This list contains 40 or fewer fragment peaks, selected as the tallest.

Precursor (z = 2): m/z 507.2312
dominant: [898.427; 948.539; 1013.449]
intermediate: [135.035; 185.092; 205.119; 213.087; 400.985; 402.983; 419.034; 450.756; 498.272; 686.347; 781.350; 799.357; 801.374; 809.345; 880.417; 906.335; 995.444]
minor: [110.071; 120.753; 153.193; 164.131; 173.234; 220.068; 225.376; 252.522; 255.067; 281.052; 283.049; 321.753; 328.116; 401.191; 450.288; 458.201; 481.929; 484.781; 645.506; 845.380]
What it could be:
* DPDSKEHSV, 99%
PTMs: none
Calculated monoisotopic mass: 1012.4462 Da
Precursor mass error: +1.7 ppm
Share of listed intensity explained: 58%
Cleavages seen: 4 of 8
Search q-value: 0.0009
Protein's organism: Homo sapiens
Marked peaks:
mz,ion
205.119,y2
686.347,y6
801.374,y7
401.191,y7(2+)
898.427,y8
213.087,b2
328.116,b3
809.345,b7
880.417,y8-18
185.092,a2
781.350,a7
1013.449,p
110.071,imm(H)

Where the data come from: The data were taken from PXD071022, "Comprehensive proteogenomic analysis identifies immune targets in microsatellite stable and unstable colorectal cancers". organism=Homo sapiens. The peptides went into the measurement without being digested by a protease. Acquisition instrument: Orbitrap Ascend.